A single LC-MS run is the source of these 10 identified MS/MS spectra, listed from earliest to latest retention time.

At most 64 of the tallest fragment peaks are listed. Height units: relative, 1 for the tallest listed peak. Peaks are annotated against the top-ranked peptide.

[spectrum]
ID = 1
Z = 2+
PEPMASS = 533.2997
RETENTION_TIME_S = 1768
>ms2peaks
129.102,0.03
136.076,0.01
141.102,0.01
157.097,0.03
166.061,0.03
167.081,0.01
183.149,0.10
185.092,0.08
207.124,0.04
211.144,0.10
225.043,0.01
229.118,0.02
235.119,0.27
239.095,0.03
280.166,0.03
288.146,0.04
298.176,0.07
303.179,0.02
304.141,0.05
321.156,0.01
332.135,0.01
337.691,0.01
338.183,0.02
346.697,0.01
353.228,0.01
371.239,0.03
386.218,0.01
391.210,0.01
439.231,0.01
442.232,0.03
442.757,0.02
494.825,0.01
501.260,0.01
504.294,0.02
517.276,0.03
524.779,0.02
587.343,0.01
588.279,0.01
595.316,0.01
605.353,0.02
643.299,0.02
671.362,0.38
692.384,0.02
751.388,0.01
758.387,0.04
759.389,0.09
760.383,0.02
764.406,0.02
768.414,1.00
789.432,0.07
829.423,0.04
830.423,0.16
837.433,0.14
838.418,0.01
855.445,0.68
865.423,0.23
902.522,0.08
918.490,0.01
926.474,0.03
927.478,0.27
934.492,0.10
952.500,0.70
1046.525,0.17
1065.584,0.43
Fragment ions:
- 768.414: y6
- 952.500: y8
- 855.445: y7
- 1065.584: prec
- 671.362: y5
- 235.119: internal-PH
- 837.433: y7-H2O
- 211.144: b2
- 934.492: y8-H2O
- 183.149: a2
- 185.092: internal-PS
- 298.176: b3
- 207.124: internal-PH-CO
- 157.097: internal-PS-CO
- 280.166: b3-H2O
- 517.276: y4-NH3
- 338.183: y2
- 524.779: prec-NH3++
- 442.757: b8++
- 167.081: internal-PS-H2O
- 587.343: internal-PHPVR
- 353.228: internal-PVR
- 838.418: y7-NH3
- 751.388: y6-NH3
- 321.156: y2-NH3
- 136.076: immonium Y
Candidates, best first:
1. LPSPHPVRY 99%
Chemical formula: C50H76N14O12; Taxon: Homo sapiens; Order not fixed by the main ion series: H5-V7

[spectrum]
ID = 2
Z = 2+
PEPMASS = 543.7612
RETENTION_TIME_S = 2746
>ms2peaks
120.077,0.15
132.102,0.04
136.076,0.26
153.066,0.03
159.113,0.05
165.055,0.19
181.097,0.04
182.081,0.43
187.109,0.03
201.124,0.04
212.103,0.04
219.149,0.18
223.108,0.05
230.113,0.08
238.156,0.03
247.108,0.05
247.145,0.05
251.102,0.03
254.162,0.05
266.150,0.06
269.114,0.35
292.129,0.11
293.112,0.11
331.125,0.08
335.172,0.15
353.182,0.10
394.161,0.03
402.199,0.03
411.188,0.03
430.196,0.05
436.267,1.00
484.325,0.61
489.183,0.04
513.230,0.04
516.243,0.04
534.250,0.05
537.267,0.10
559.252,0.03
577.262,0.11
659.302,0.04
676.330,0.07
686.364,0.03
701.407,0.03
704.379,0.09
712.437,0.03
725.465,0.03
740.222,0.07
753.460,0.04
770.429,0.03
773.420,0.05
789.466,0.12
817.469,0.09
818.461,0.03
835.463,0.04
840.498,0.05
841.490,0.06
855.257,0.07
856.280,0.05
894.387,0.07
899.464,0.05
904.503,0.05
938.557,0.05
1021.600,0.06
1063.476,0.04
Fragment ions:
- 182.081: y1
- 136.076: immonium Y
- 219.149: a2
- 293.112: y2-NH3
- 292.129: y2-H2O
- 577.262: b5
- 331.125: internal-SEN
- 676.330: b6
- 247.145: b2
- 430.196: internal-VSEN
- 659.302: b6-NH3
- 411.188: y3
- 394.161: y3-NH3
- 559.252: b5-H2O
Candidates, best first:
1. FVSENVTQY 95%
Chemical formula: C49H71N11O17; Order not fixed by the main ion series: F1-V2, S3-N5, T7-Q8

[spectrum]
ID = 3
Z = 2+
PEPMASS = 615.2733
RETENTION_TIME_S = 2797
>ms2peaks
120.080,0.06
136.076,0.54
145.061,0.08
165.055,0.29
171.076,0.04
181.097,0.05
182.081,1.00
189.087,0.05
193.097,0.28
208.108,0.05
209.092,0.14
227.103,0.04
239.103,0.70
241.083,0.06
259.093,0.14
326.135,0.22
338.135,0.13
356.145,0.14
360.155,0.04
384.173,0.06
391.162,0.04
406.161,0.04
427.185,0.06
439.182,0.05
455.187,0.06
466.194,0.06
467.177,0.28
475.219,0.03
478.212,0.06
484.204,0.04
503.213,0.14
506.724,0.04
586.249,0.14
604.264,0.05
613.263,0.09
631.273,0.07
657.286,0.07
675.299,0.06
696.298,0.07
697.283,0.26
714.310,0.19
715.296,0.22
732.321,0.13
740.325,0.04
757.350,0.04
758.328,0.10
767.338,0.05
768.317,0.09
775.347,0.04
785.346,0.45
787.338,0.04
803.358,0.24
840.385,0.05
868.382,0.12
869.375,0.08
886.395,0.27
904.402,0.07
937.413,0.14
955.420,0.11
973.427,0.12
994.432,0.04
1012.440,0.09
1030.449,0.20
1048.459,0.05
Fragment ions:
- 182.081: y1
- 239.103: y2
- 136.076: immonium Y
- 785.346: b7-H2O
- 467.177: b4-NH3
- 886.395: b8-H2O
- 803.358: b7
- 326.135: y3
- 715.296: b6-NH3
- 1030.449: b10-H2O
- 714.310: b6-H2O
- 356.145: internal-PEE
- 503.213: internal-PEEF
- 259.093: internal-EE
- 209.092: b2-NH3
- 338.135: b3-NH3
- 732.321: b6
- 973.427: b9-H2O
- 613.263: b5-H2O
- 145.061: internal-SG
- 631.273: b5
- 904.402: b8
- 466.194: b4-H2O
- 675.299: internal-PEEFTA
- 241.083: internal-EE-H2O
- 427.185: y4
- 120.080: immonium F
- 1048.459: b10
- 189.087: internal-TS
- 604.264: internal-PEEFT
- 208.108: b2-H2O
- 171.076: internal-TS-H2O
- 484.204: b4
- 227.103: internal-PE
- 406.161: internal-EEF
Candidates, best first:
1. QPEEFTATSGY 99%
Chemical formula: C54H76N12O21; Taxon: Homo sapiens; Order not fixed by the main ion series: Q1-E4

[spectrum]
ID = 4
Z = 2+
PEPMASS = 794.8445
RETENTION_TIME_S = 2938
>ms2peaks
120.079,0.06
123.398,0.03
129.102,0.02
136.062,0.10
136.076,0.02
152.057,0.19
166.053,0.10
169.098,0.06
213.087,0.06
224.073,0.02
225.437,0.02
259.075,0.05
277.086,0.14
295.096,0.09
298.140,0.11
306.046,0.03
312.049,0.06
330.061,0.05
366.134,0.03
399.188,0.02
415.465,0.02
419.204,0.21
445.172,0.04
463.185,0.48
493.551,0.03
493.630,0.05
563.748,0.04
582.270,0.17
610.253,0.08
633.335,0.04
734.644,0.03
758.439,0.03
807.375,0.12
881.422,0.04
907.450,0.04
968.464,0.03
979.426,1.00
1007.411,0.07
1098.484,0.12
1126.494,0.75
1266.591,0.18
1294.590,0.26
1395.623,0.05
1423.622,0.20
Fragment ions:
- 979.426: b8
- 1126.494: b9
- 463.185: y4
- 1294.590: b11
- 419.204: b3
- 1423.622: b12
- 1266.591: a11
- 582.270: b4
- 277.086: y2-H2O
- 807.375: b6
- 298.140: internal-PAE
- 166.053: y1
- 295.096: y2
- 610.253: y5
- 1007.411: y9
- 169.098: internal-PA
- 120.079: immonium F
- 1395.623: a12
- 563.748: b9++
- 445.172: y4-H2O
- 366.134: y3
- 399.188: y4-CH4SO
- 136.076: immonium Y
Candidates, best first:
1. RFDYPQGDFPAEM[+15.9949] 99%
Chemical formula: C71H97N17O23S; Taxon: Homo sapiens; Order not fixed by the main ion series: R1-D3, P5-Q6, G7-D8

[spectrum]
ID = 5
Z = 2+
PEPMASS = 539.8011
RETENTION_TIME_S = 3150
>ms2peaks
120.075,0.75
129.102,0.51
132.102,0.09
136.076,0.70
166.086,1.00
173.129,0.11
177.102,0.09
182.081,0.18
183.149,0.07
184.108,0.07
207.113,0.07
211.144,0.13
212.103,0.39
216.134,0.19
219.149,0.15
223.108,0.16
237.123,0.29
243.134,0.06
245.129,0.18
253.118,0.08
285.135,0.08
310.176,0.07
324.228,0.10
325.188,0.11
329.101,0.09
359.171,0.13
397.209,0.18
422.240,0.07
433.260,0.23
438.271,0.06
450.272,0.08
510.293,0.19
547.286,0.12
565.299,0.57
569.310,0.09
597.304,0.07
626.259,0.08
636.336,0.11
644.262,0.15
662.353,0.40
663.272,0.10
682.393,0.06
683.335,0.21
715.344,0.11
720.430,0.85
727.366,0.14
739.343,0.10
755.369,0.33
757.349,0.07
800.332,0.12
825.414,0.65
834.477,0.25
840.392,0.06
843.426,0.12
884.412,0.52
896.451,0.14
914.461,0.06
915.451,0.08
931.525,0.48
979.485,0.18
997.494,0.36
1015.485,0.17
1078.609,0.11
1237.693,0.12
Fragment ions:
- 720.430: y6
- 136.076: immonium Y
- 931.525: y8
- 834.477: y7
- 510.293: y4
- 182.081: y1
- 245.129: b2
- 397.209: y3
- 359.171: b3
- 325.188: internal-NPL
- 324.228: internal-PLI
- 569.310: b5
- 310.176: y2
- 422.240: internal-PNPL
- 682.393: b6
- 438.271: internal-NPLI
Candidates, best first:
1. FPNPLISKY 99%
Chemical formula: C53H79N11O13; Taxon: Homo sapiens; Order not fixed by the main ion series: P4-L5

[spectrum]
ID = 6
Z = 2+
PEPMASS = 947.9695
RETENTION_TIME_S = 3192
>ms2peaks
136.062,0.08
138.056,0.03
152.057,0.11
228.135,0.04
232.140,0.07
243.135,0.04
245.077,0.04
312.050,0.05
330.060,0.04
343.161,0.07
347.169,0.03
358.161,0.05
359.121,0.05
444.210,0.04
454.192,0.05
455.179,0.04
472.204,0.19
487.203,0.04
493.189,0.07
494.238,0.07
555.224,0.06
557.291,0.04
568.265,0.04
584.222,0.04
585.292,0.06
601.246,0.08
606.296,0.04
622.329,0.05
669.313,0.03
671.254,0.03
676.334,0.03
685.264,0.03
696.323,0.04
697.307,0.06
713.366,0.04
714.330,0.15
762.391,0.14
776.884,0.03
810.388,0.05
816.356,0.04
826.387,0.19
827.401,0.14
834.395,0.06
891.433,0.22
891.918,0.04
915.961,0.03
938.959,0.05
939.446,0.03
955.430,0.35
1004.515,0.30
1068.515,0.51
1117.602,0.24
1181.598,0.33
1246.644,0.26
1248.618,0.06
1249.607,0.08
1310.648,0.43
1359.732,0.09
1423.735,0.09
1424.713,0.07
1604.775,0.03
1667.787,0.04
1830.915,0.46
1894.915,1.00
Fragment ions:
- 1894.915: prec
- 1068.515: y9
- 1310.648: y11
- 955.430: y8
- 1181.598: y10
- 1004.515: y9-CH4SO
- 1246.644: y11-CH4SO
- 1117.602: y10-CH4SO
- 891.433: y15++
- 472.204: b4
- 826.387: y7
- 714.330: b6
- 762.391: y7-CH4SO
- 827.401: b7
- 1359.732: y12-CH4SO
- 1423.735: y12
- 494.238: y4
- 232.140: y2
- 343.161: b3
- 697.307: b6-NH3
- 834.395: y14++
- 585.292: b5
- 358.161: internal-DEL
- 359.121: internal-NDE
- 454.192: b4-H2O
- 810.388: b7-NH3
- 938.959: prec-H2O++
- 622.329: y5
- 696.323: b6-H2O
- 455.179: b4-NH3
- 228.135: b2
- 1667.787: y14
- 557.291: a5
- 444.210: a4
- 243.135: internal-EL
- 568.265: b5-NH3
- 487.203: internal-DELE
- 245.077: internal-DE
- 939.446: prec-NH3++
- 776.884: y13++
- 347.169: y3
- 915.961: prec-CH4SO++
Candidates, best first:
1. LNDELEIIEGM[+15.9949]KFDRG 99%
Chemical formula: C81H131N21O29S; Taxon: Homo sapiens; Order not fixed by the main ion series: G10-M11, R15-G16

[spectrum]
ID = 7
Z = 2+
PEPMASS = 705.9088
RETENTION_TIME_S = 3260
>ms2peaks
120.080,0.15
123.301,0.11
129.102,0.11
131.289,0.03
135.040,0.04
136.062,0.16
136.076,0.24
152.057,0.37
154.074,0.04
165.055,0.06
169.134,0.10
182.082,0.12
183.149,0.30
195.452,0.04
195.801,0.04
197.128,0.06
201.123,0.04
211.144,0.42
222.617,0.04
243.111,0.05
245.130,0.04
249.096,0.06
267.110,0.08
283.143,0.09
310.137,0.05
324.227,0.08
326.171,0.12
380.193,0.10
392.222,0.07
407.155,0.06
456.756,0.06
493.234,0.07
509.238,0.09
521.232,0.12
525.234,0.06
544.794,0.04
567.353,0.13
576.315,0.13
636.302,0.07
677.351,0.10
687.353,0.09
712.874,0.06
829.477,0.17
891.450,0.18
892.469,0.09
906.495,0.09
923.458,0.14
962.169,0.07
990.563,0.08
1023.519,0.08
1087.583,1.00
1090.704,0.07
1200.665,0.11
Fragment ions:
- 1087.583: y9
- 211.144: b2
- 183.149: a2
- 136.076: immonium Y
- 891.450: y7
- 567.353: internal-PVIKE
- 521.232: y4
- 182.082: y1
- 1200.665: y10
- 169.134: internal-PV-CO
- 324.227: b3
- 197.128: internal-PV
- 407.155: y3-NH3
- 310.137: y2
Candidates, best first:
1. IPLPVIKEPNQY 99%
Chemical formula: C67H107N15O18; Taxon: Homo sapiens; Order not fixed by the main ion series: I1-P2, P4-V5, I6-E8, P9-N10

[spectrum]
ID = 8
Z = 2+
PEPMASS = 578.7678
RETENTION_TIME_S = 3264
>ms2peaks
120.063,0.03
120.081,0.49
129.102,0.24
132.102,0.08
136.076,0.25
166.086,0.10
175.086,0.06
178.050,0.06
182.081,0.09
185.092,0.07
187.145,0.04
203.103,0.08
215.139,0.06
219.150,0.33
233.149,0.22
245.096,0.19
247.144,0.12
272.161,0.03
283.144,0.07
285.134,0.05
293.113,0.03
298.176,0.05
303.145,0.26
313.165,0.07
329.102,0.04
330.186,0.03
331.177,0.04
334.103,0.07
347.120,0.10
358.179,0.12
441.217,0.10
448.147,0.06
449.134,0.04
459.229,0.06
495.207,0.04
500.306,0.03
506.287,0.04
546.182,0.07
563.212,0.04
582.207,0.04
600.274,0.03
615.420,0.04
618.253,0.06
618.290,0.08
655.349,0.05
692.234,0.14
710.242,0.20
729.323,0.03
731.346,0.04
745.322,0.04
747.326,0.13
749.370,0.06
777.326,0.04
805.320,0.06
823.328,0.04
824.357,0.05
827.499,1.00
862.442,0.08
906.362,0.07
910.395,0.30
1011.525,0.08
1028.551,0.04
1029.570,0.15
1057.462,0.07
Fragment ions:
- 120.081: immonium F
- 219.150: a2
- 910.395: y7
- 303.145: y2
- 136.076: immonium Y
- 747.326: y6
- 247.144: b2
- 166.086: y1
- 618.290: y5
- 1057.462: y8
- 285.134: y2-H2O
- 600.274: y5-H2O
- 729.323: y6-H2O
Candidates, best first:
1. VFYEESVHF 90%
Chemical formula: C56H73N11O16; Taxon: Homo sapiens; Order not fixed by the main ion series: E5-V7

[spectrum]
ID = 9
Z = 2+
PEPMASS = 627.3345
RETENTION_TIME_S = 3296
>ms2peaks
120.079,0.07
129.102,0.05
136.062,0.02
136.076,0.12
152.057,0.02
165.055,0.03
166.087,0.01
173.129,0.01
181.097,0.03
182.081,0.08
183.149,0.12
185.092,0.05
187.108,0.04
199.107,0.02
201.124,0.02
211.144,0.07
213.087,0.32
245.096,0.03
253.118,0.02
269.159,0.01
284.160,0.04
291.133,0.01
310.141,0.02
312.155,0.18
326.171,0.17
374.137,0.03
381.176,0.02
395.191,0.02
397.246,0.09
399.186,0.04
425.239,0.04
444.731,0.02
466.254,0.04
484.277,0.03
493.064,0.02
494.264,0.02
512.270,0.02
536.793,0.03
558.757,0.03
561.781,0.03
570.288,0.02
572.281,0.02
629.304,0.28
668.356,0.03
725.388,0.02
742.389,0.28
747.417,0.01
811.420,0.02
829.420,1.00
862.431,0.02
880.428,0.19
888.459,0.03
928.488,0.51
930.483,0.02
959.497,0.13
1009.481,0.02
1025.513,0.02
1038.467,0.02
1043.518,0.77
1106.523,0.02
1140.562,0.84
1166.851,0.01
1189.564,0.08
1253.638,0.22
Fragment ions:
- 829.420: y7
- 1140.562: y10
- 1043.518: y9
- 928.488: y8
- 213.087: internal-PD
- 629.304: y5
- 742.389: y6
- 312.155: internal-PDV
- 326.171: b3
- 136.076: immonium Y
- 183.149: a2
- 397.246: a4
- 182.081: y1
- 211.144: b2
- 185.092: internal-PD-CO
- 399.186: internal-PDVS
- 425.239: b4
- 187.108: internal-VS
- 484.277: a5
- 561.781: y10-H2O++
- 536.793: b10++
- 494.264: b5-H2O
- 512.270: b5
- 201.124: internal-SL
- 1025.513: y9-H2O
- 253.118: y2
- 572.281: y4
- 173.129: internal-SL-CO
Candidates, best first:
1. LPDVSLGRYAY 99%
Chemical formula: C58H88N14O17; Taxon: Homo sapiens; Order not fixed by the main ion series: R8-Y9

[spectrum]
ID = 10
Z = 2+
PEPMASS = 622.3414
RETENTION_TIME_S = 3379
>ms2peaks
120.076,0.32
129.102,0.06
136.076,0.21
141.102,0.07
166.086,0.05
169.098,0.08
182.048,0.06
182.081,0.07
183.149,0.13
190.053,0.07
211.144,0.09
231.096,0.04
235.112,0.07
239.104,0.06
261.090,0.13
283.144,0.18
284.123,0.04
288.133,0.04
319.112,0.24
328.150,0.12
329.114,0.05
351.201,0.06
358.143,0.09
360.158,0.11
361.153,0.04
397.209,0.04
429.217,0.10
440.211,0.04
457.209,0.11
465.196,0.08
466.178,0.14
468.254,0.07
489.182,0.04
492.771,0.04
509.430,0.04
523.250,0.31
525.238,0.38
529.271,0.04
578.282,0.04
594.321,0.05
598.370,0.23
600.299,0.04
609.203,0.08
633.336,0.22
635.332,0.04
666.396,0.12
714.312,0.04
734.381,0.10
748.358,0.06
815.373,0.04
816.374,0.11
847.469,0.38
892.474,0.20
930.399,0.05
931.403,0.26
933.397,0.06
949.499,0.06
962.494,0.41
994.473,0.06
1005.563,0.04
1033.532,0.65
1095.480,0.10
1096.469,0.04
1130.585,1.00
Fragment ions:
- 1130.585: y10
- 1033.532: y9
- 962.494: y8
- 847.469: y7
- 136.076: immonium Y
- 183.149: a2
- 666.396: b6
- 734.381: y6
- 211.144: b2
- 465.196: y4
- 169.098: internal-PA
- 182.081: y1
- 141.102: internal-PA-CO
- 239.104: y2
- 284.123: internal-PAD
- 578.282: y5
- 397.209: b4
- 1005.563: b9
Candidates, best first:
1. LPADIRLPEGY 99%
Chemical formula: C57H90N14O17; Taxon: Homo sapiens; Order not fixed by the main ion series: P8-E9

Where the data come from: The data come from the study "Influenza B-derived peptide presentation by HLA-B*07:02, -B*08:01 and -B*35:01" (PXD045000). The sample under study is from Homo sapiens. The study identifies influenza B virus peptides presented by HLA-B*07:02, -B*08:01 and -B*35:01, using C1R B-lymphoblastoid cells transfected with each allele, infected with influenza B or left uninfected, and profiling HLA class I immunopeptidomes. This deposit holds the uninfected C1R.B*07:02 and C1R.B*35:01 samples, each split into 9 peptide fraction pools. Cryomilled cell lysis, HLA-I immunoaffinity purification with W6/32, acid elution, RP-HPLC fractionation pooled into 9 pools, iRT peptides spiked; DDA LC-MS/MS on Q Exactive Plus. Conditions of this sample: strain: C1R.B*35:01; material: B-lymphoblastoid cells; genotype: transfected with HLA-B*35:01; treatment: uninfected; extract: HLA class I peptides immunopurified with W6/32 antibody; fraction: pool 3. Peptides analyzed as is, no protease digest.